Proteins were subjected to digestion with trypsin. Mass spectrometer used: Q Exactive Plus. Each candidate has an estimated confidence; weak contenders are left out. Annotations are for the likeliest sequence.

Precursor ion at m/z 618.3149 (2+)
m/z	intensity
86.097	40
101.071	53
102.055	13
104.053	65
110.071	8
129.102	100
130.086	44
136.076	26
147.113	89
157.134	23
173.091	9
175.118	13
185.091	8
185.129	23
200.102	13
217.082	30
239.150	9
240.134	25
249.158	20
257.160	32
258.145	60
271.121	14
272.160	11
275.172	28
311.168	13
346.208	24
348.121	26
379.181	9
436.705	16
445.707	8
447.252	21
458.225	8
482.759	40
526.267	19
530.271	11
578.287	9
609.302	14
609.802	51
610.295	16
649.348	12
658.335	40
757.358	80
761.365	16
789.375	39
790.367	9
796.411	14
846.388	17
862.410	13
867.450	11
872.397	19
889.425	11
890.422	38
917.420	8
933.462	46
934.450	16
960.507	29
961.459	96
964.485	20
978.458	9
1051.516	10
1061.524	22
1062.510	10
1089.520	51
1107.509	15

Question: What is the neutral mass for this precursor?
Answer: The m/z less the proton mass (1.00728), all multiplied by 2, is 1234.615 Da.

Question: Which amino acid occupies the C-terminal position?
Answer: K (lysine).

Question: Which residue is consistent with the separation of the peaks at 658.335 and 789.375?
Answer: The difference is 131.040, which corresponds to methionine (M), residue mass 131.040.

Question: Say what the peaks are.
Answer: y1 (147.113); y2 (275.172); y3 (346.208); y4 (447.252); b4 (530.271); b5 (658.335); b6 (789.375); b7 (890.422); b8 (961.459); b9 (1089.520); y1-H2O (129.102); y1-NH3 (130.086); y2-H2O (257.160); y2-NH3 (258.145); b2-NH3 (271.121); b7-H2O++ (436.705); a8 (933.462); a9 (1061.524); p-NH3++ (609.802); int TA (173.091); int AQ (200.102); Imm-L/I (86.097); Imm-Q (101.071); Imm-E (102.055); Imm-M (104.053)

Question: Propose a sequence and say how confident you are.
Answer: MRELQMTAQK
Confidence: 99%
Next best: none found

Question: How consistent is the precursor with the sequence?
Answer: The calculated m/z equals 618.3154; accordingly, the error equals -0.8 ppm.

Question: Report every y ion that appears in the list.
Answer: y1, y2, y3 and y4.

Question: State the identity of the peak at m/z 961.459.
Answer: That peak, m/z 961.459, is b8: the first 8 residues (MRELQMTA), charge 1+.